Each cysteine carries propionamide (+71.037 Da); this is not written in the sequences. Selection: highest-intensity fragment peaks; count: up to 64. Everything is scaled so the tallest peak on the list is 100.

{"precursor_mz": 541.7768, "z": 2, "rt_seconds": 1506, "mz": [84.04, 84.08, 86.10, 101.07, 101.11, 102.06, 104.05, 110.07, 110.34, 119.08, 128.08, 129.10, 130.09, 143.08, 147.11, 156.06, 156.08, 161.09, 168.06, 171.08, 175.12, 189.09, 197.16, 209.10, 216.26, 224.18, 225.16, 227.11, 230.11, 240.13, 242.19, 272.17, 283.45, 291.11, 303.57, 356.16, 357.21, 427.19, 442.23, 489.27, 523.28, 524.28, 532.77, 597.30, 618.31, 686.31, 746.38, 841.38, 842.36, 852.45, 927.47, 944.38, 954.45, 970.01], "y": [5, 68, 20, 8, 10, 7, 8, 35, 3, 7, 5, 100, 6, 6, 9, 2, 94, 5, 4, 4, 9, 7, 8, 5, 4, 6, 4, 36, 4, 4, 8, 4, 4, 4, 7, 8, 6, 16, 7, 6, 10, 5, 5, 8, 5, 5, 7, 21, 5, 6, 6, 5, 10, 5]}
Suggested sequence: KLDEAVAEAH (prob. 99%)
Modified residues: none | Calculated mass: 1081.5404 Da | Precursor mass error: -1.2 ppm | Explained intensity: 57% | Cleavages seen: 8 of 9 | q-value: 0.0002 | Protein match: Adenosylhomocysteinase (AHCY, Q3MHL4) | Protein positions: 389-398 | Taxon: Bos taurus | Precursor neutral mass: 1081.539 Da | Peptide ends: one end was not made by the enzyme
What each peak is: E-H2O immonium = 84.04, K-NH3 immonium = 84.08, L/I immonium = 86.10, a1 = 101.11, E immonium = 102.06, H immonium = 110.07, y1 = 156.08, y2-H2O = 209.10, b2-H2O = 224.18, b2-NH3 = 225.16, y2 = 227.11, b2 = 242.19, y3 = 356.16, b3 = 357.21, y4 = 427.19, precursor-H2O^2 = 532.77, y6 = 597.30, y8 = 841.38, b9 = 927.47, y9 = 954.45

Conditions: Species of origin: Bos taurus. Kidney cortex and medulla powder was lysed, separated by SDS-PAGE, and each lane cut into 10 slices for in-gel trypsin digestion. Peptides were run on EASY-nLC 1200 C18 nanoLC with a Q Exactive HF Orbitrap; slice data merged per animal. The sample: strain: German Holstein; material: kidney cortex and medulla; medium: total mixed ration, 15% crude protein. Cleaved with trypsin. Source instrument: Q Exactive HF.